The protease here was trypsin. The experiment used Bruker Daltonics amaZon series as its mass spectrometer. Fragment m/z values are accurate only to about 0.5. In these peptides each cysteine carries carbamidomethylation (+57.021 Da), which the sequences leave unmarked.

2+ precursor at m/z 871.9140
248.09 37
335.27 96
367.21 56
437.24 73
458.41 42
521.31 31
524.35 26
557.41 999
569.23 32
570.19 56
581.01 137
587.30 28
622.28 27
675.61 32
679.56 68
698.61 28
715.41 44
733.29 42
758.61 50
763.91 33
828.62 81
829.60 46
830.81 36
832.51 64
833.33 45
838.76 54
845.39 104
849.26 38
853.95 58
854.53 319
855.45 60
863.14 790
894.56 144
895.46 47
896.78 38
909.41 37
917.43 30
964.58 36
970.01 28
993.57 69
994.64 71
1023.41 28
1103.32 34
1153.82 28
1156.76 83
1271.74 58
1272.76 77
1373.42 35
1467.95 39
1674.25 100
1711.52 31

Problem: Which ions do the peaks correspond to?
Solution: 335.27 (y3), 521.31 (y4), 569.23 (b6-18), 587.30 (b6), 679.56 (y6), 715.41 (y13^2+), 733.29 (b7-17), 832.51 (b8-17), 863.14 (prec-18^2+), 894.56 (y8), 895.46 (y8 iso1), 993.57 (y9), 1156.76 (y10), 1271.74 (y11)

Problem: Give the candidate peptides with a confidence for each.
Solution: QGQSADYVNTGTWSTK
Confidence in the match: 99%

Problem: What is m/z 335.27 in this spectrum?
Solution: The peak at m/z 335.27 is y3: the last 3 residues (STK), charge 1+.